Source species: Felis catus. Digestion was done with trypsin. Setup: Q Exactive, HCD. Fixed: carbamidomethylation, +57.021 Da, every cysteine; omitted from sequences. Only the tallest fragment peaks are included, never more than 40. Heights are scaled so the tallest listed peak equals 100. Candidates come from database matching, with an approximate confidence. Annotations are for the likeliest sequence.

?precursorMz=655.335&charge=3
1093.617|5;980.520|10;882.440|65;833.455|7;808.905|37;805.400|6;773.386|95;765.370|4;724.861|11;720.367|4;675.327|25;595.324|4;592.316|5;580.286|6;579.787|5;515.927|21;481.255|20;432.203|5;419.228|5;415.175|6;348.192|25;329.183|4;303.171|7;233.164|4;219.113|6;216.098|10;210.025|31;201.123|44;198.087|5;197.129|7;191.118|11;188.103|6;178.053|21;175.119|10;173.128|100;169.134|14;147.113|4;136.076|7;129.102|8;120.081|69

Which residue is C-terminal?
That is arginine (R).

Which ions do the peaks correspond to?
y1 (175.119); y3 (432.203); y6 (805.400); y7^2+ (481.255); y10^2+ (675.327); y11^2+ (724.861); y12^2+ (773.386); y13^2+ (808.905); y14^2+ (882.440); b2 (201.123); b3 (348.192); b4 (419.228); y3-NH3 (415.175); a2 (173.128); int PV-CO (169.134); int FA-CO (191.118); int PV (197.129); int FA (219.113); imm(F) (120.081); imm(Y) (136.076)

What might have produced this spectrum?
{"SLFAPVCLDRPIYPCR": "99%"}

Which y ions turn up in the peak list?
y1, y3, y6, y7, y10, y11, y12, y13 and y14.